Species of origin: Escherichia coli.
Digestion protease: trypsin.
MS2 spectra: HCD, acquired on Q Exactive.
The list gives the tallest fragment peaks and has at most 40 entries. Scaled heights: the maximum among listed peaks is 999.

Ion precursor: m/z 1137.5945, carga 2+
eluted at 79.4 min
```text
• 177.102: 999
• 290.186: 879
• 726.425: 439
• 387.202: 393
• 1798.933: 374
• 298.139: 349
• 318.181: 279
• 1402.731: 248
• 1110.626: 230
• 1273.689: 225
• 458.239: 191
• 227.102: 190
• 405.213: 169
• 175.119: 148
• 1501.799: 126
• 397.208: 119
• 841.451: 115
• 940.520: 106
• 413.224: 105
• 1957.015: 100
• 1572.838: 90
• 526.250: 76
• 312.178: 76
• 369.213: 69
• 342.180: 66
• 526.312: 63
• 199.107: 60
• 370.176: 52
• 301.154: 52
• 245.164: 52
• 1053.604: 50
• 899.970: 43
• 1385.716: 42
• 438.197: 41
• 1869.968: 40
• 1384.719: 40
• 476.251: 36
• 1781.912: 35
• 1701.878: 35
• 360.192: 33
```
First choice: (+57.02)-FLSAPEAVEYGLVDSILTHR
Assignment confidence: 70%
Not ruled out: n/a
Assignments:
177.102	a1
290.186	a2
726.425	y6
387.202	b3-H2O
1798.933	y16
298.139	int. APE
318.181	b2
1402.731	y12
1110.626	y10
1273.689	y11
458.239	b4-H2O
227.102	int. PE
405.213	b3
175.119	y1
1501.799	y13
397.208	int. PEAV
841.451	y7
940.520	y8
413.224	y3
1957.015	y18
1572.838	y14
526.250	int. PEAVE
312.178	y2
369.213	int. LSAP
526.312	y4
199.107	int. PE-CO
1053.604	y9
899.970	y16^2
1385.716	y12-NH3
1869.968	y17
1384.719	y12-H2O
476.251	b4
1781.912	y16-NH3
1701.878	y15